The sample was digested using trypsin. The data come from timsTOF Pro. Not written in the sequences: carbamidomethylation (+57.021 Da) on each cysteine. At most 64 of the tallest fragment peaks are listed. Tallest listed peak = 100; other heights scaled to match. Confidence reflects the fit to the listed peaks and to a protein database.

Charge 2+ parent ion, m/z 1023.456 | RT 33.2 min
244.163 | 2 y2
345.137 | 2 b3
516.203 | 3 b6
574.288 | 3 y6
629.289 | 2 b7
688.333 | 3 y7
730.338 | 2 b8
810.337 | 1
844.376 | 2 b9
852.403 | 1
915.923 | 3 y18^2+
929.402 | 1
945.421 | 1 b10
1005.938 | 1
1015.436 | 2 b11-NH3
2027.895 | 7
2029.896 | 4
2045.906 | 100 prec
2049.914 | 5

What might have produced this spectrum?
1. TNEGGGLTNTSYYNADGSPK [very high, 99%]

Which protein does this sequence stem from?
Outer membrane receptor for ferrienterochelin and colicins (SAMN05444388_102341, A0A1M5J1B1), residues 278 to 297.